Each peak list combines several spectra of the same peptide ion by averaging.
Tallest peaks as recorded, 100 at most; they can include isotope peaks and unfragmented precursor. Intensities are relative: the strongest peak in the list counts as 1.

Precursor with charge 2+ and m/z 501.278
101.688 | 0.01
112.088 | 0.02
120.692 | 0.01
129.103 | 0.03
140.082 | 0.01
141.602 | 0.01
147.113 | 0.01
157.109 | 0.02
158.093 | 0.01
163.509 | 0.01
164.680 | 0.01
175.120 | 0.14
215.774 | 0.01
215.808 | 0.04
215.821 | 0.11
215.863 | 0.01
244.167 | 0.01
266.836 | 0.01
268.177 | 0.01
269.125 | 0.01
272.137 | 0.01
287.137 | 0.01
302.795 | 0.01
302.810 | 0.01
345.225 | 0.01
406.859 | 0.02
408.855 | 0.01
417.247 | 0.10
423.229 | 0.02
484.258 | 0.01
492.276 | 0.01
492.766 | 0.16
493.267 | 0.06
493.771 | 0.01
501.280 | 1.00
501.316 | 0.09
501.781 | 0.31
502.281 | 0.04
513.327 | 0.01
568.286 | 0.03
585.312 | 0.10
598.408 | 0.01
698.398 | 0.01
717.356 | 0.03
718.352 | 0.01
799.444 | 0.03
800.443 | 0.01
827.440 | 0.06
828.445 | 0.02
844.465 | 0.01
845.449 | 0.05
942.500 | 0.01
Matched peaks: 175.120 = y_1, 417.247 = y_3, 717.356 = y_6, 845.449 = y_7, 423.229 = y_7 2+, 585.312 = b_5, 698.398 = b_6, 827.440 = b_7, 157.109 = y_1-H2O, 158.093 = y_1-NH3, 287.137 = y_2-NH3, 268.177 = b_2-NH3, 568.286 = b_5-NH3, 799.444 = a_7, 492.276 = p-H2O 2+, 492.766 = p-NH3 2+, 501.280 = p 2+, 112.088 = imm R-NH3, 493.267 = p-NH3 2+ isotope, 493.771 = p-NH3 2+ 2nd isotope, 501.781 = p 2+ isotope, 502.281 = p 2+ 2nd isotope, 718.352 = y_6 isotope, 800.443 = a_7 isotope, 828.445 = b_7 isotope
Best candidate: RKGQDIER (99%)
Mods: none
Calculated monoisotopic mass: 1000.5414 Da
Backbone bonds with an ion: 5 of 7

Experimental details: Origin (species): Escherichia coli. For these spectra the fragmentation method was HCD.